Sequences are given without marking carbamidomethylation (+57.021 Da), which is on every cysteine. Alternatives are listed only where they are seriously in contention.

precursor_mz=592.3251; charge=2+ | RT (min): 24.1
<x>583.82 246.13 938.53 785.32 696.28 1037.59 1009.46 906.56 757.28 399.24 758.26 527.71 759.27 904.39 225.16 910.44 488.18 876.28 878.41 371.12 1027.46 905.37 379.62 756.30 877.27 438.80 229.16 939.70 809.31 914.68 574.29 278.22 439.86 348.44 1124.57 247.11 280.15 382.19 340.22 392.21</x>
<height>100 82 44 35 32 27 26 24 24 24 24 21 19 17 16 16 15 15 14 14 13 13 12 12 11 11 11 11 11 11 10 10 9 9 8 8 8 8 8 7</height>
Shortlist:
1. RIEPAEIEAR: secure, 99%
Modified residues: none
Chemical formula: C50H86N16O17
Calculated mass: 1182.6357 Da
Error: -0.0 ppm
Share of listed intensity explained: 42%
Backbone bonds with an ion: 6 of 9
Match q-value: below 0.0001
Taxon: Bacillus subtilis
Annotation: y_2+ at 246.13, a_3+ at 371.12, b_3-NH3+ at 382.19, b_3+ at 399.24, y_4+ at 488.18, b_6+ at 696.28, y_7+ at 785.32, b_7+ at 809.31, a_8+ at 910.44, b_8+ at 938.53, b_8+ 13C at 939.70, b_9+ at 1009.46, y_9+ at 1027.46

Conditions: Sample: Bacillus subtilis subsp. subtilis NCIB 3610 = ATCC 6051 = DSM 10. Sample details: strain: NCIB 3610; material: pellicle biofilm cells; time: 28 h. The peptides result from digestion with trypsin. Fragmentation type: HCD. Fragments were measured at unit resolution, so match them within 0.5 m/z.